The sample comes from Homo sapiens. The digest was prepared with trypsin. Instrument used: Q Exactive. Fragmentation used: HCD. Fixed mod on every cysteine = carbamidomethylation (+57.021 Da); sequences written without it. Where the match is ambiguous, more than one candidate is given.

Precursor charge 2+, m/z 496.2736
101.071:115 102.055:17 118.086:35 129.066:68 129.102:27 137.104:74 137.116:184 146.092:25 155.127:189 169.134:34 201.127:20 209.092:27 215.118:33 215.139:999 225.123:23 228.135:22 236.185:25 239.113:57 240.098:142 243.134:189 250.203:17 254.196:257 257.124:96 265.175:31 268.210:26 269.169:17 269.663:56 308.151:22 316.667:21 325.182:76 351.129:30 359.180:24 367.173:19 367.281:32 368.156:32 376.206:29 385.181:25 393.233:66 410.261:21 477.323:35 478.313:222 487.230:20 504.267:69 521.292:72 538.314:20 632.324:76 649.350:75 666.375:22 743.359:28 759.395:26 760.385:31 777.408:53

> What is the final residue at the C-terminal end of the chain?
Valine (V)

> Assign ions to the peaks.
m/z 118.086: y1+
m/z 215.139: y2+
m/z 265.175: b2+
m/z 393.233: b3+
m/z 521.292: b4+
m/z 649.350: b5+
m/z 325.182: b5++
m/z 777.408: b6+
m/z 376.206: b3-NH3+
m/z 504.267: b4-NH3+
m/z 632.324: b5-NH3+
m/z 316.667: b5-NH3++
m/z 759.395: b6-H2O+
m/z 760.385: b6-NH3+
m/z 257.124: internal QQ
m/z 385.181: internal QQQ
m/z 101.071: Q immonium

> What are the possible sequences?
  K[+8.0142]QQQQQPV (99%)

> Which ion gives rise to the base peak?
m/z: 215.139 | Ion: y2+ | Description: the last 2 residues (PV), charge 1+